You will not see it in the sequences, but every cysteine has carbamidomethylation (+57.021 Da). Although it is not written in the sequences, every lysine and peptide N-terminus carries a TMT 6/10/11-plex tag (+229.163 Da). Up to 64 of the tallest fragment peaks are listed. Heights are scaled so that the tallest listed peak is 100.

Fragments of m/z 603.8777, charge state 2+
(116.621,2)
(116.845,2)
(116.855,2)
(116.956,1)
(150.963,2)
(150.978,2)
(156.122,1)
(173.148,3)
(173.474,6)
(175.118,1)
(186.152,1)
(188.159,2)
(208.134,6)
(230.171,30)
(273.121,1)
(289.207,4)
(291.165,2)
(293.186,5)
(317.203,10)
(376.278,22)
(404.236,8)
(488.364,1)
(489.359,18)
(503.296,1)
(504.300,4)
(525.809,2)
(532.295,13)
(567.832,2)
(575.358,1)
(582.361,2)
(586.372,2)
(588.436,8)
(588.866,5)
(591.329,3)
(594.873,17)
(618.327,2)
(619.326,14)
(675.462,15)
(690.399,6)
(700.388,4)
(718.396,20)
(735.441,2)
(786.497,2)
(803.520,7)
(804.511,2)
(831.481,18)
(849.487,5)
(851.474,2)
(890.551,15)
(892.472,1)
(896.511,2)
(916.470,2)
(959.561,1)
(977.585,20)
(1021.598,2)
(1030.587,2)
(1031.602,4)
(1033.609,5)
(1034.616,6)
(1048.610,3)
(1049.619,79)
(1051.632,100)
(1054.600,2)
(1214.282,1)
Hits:
* SSQSVLK, confident
Modified residues: only the fixed ones
Molecular formula: C47[13C]8H97N11[15N]2O16
Monoisotopic mass: 1205.7385 Da
Explained intensity: 44%
Backbone bonds with an ion: 6 of 6
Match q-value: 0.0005
Protein match: CSC1/OSCA1-like cytosolic domain-containing protein (CHLRE_12g533900v5, A0A2K3D4Z7)
Taxon: Chlamydomonas reinhardtii
Observed mass: 1205.741 Da
Interpreted peaks: whole tag at 230.171 | a1 at 289.207 | b1 at 317.203 | y1 at 376.278 | b2 at 404.236 | y2 at 489.359 | a3 at 504.300 | b3 at 532.295 | y3 at 588.436 | a4 at 591.329 | parent-H2O^2 at 594.873 | b4 at 619.326 | y4 at 675.462 | a5 at 690.399 | b5-H2O at 700.388 | b5 at 718.396 | y5-NH3 at 786.497 | y5 at 803.520 | b6 at 831.481 | y6 at 890.551

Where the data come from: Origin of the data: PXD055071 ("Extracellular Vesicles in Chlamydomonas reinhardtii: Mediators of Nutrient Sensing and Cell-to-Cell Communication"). In terms of species, the sample is from Chlamydomonas reinhardtii. The proteins were cleaved with trypsin. The instrument in this experiment was Orbitrap Fusion; ions were fragmented by HCD.